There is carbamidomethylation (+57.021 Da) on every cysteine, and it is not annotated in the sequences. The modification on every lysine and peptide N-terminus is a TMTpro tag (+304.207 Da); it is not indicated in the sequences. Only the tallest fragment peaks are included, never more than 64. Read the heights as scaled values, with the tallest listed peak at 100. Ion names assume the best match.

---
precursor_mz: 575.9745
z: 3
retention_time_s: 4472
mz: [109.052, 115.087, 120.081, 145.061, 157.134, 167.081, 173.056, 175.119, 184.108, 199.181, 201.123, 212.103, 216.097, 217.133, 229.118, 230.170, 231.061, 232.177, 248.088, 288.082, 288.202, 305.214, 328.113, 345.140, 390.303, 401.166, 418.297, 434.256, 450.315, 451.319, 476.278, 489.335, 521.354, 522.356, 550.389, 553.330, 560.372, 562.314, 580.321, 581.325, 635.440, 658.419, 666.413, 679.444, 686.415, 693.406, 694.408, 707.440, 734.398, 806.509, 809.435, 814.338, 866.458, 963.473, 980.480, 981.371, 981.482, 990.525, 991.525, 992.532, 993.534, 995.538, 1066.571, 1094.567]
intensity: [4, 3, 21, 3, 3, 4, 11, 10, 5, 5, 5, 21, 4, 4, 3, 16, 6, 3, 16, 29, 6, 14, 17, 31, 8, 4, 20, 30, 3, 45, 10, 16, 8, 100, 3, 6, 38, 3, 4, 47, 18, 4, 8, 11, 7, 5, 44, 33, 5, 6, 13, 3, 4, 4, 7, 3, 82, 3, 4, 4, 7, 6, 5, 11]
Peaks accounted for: y1 +R (175.119), y6 (814.338), b2 +NG (476.278), b4 +PI (686.415), a4 (658.419), intact tag (305.214)
Best match: NGPIILEMDTYR, 0.45 or other, 0.55
Observed mass: 1724.902 Da

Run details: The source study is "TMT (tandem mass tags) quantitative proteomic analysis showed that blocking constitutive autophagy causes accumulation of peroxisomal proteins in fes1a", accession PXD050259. Sample organism: Arabidopsis thaliana. Conditions of this sample: material: seedlings; medium: MS solid medium. Protein cleavage by trypsin. Instrument: Q Exactive HF (fragmentation by HCD).